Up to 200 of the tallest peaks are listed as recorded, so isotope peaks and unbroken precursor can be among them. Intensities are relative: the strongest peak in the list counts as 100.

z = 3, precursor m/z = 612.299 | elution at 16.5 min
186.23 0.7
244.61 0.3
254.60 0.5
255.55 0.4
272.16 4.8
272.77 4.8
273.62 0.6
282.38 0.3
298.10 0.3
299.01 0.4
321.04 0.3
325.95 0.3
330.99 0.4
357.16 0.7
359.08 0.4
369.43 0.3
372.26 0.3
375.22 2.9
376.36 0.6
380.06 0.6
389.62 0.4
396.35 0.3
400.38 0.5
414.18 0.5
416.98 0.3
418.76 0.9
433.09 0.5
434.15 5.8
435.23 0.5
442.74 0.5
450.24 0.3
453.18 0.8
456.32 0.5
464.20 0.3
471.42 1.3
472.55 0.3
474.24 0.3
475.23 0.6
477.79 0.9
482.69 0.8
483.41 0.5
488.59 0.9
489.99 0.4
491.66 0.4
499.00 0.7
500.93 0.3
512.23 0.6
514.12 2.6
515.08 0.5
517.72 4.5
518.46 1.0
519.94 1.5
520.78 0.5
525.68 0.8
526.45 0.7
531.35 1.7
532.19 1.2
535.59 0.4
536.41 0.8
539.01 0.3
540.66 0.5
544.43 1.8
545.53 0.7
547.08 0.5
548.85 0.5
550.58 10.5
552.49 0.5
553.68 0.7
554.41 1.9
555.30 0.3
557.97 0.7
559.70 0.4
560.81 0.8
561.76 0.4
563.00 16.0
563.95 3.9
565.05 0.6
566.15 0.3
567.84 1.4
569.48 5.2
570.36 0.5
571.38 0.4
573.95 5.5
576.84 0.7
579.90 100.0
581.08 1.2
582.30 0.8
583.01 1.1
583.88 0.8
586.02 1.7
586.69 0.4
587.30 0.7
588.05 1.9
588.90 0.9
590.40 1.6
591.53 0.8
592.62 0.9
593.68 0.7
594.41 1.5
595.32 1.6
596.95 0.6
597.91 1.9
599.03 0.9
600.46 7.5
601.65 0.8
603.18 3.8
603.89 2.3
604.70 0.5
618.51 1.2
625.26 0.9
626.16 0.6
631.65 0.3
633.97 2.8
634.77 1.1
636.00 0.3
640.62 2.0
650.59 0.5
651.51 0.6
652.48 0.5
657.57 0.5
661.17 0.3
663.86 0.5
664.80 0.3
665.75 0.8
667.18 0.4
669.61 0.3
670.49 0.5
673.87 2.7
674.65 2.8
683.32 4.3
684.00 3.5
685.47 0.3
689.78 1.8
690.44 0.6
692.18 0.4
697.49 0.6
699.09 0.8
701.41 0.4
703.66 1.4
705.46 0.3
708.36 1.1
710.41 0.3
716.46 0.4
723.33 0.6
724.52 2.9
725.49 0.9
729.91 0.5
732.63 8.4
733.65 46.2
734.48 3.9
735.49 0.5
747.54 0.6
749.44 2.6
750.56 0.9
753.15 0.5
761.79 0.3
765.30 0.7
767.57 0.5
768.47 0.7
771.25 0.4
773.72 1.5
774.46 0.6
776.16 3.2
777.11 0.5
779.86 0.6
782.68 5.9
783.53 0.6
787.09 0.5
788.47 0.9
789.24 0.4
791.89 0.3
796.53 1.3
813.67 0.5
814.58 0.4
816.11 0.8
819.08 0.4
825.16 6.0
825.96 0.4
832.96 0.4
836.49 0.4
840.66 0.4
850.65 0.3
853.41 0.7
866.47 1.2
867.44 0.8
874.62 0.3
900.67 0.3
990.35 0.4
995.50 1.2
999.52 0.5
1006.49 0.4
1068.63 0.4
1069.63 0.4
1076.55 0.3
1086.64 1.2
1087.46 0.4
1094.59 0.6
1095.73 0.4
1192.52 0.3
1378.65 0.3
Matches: {"SVGKVEPSSQSPGRS[Phospho]PR": "95%"}
Modified residues: phosphorylation on S15
Calculated mass: 1833.8734 Da
Source protein: ELKS/Rab6-interacting/CAST family member 1 (Erc1, Q99MI1)
Location: 7-23
Species: Mus musculus
Order taken from the database: S1-V2, G3-K4, V5-E6, P7-S11, P12-S15, P16-R17
Peak labels: 272.16 -> y2, 375.22 -> y6(2+), 550.58 -> y15(3+), 569.48 -> y11-H3PO4(2+), 579.90 -> p-H3PO4(3+), 600.46 -> b6, 601.65 -> b6 iso1, 633.97 -> y12-H3PO4(2+), 673.87 -> y12-H2O(2+), 732.63 -> y13(2+), 733.65 -> b15-H3PO4(2+), 749.44 -> y6, 750.56 -> y6 iso1, 776.16 -> y15-H3PO4(2+), 825.16 -> y15(2+)

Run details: The analysed material came from Mus musculus. The sample: material: heart; extract: phosphopeptide enrichment (Fe-IMAC); method: LTQ Orbitrap Velos, CID ion trap MS/MS. Proteins were digested with trypsin. These are CID spectra. Fragment tolerance: 0.5 m/z.